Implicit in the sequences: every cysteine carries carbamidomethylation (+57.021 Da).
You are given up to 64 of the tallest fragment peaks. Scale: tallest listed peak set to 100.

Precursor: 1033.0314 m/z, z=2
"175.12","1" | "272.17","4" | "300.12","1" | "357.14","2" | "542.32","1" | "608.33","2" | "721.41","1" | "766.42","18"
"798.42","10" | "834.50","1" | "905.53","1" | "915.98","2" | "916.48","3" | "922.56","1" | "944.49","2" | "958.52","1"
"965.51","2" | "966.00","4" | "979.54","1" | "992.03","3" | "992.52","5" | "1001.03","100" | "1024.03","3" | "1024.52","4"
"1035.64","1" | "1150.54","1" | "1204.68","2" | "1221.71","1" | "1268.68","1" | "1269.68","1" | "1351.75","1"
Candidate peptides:
#1 LGPSDYFGEIALLM[Oxidation]NRPR	90%
Share of listed intensity explained: 81%
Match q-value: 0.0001
Precursor neutral mass: 2064.048 Da
Order not shown by the fragments: L1-D5, Y6-A11, L12-M14, N15-R16
Interpreted peaks:
mz,ion
1001.03,precursor-CH4SO(2+)
766.42,y13-CH4SO(2+)
798.42,y13(2+)
272.17,y2
1024.52,precursor-NH3(2+)
1024.03,precursor-H2O(2+)
1035.64,y9-CH4SO
922.56,y8-CH4SO
1269.68,y11-NH3 M+1
1268.68,y11-NH3
175.12,y1
1150.54,b11
542.32,y4
1221.71,y11-CH4SO

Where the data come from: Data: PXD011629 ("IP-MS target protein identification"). Sample details: material: SDS-PAGE gel band of immunoprecipitate; treatment: immunoprecipitation with monoclonal antibody; extract: antibody pull-down, in-gel digest. Digestion of the proteins employed trypsin. MS/MS fragmentation: HCD.